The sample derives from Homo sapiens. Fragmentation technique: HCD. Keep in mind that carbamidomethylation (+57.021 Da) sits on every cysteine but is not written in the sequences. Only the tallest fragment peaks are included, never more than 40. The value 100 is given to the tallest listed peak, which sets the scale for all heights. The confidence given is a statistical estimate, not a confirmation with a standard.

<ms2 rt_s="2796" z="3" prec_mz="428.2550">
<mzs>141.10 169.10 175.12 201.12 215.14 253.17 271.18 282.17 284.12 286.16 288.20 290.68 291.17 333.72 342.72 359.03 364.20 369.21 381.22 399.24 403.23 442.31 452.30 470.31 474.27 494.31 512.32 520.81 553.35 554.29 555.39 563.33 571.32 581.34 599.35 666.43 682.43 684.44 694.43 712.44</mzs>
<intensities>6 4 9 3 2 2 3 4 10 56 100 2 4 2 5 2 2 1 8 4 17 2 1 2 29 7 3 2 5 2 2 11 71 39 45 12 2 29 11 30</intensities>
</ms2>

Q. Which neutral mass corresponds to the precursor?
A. Computed: 1281.743 Da. Method: (m/z − 1.00728) × 3.

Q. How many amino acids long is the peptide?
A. Peptide length = 11 residues.

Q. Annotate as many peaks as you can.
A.
| m/z | ion |
|---|---|
| 288.20 | y2 |
| 571.32 | y5 |
| 286.16 | y5^2+ |
| 474.27 | y4 |
| 403.23 | y3 |
| 284.12 | int(PAD) |
| 175.12 | y1 |
| 141.10 | int(PA-28) |
| 169.10 | int(PA) |
| 271.18 | y2-17 |
| 201.12 | int(LS) |
| 470.31 | int(RLSL) |
| 554.29 | y5-17 |
| 520.81 | y9^2+ |
| 369.21 | int(SLPA) |

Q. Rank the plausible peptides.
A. {"NKRLSLPADIR": "90%"}

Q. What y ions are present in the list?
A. y1, y2, y3, y4, y5 and y9.

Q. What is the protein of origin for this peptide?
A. Cyclin-dependent kinase 16 (CDK16, Q00536), residues 115 to 125 (shared; other genes: 1).